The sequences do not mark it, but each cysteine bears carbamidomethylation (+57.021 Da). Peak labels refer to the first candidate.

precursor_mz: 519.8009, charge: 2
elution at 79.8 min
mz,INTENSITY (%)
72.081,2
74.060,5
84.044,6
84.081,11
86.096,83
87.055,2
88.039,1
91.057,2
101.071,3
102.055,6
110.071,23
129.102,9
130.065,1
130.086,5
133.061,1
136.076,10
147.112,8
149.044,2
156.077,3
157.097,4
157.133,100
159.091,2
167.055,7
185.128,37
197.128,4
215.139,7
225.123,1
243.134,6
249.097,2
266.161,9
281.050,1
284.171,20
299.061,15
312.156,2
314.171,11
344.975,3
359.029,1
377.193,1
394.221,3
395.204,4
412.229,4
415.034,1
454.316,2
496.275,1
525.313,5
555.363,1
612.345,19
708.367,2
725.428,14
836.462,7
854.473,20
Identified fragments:
y1	147.11
y2	284.17
y3	412.23
y4	525.31
y5	612.35
y6	725.43
y7	854.47
b2	185.13
b3	314.17
y1-18	129.10
y1-17	130.09
y2-18	266.16
y3-18	394.22
y3-17	395.20
y7-18	836.46
b5-18	496.28
a2	157.13
internal IE-28	215.14
internal IE-18	225.12
internal IE	243.13
Imm-E-18	84.04
Imm-K-17	84.08
Imm-L/I	86.10
Imm-Q	101.07
Imm-E	102.06
Imm-H	110.07
Sequence: AIELSLQHK (confidence 99%)
Formula: C46H79N13O14 | Error: +0.3 ppm | Matched intensity: 85% | Cleavages seen: 7 of 8 | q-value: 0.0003 | Protein: Serine/threonine-protein kinase CtkA (ctkA, Q9ZKJ5) | Location: 290-298 | Protein's organism: Helicobacter pylori | Observed mass: 1037.587 Da | Order taken from the database: A1-I2

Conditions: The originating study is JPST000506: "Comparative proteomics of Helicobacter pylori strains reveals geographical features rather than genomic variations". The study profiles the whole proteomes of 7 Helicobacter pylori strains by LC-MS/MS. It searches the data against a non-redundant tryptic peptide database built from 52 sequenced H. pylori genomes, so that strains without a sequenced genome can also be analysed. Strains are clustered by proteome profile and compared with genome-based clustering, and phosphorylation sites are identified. Experimental condition: organism: Helicobacter pylori. Proteins were proteolysed with trypsin.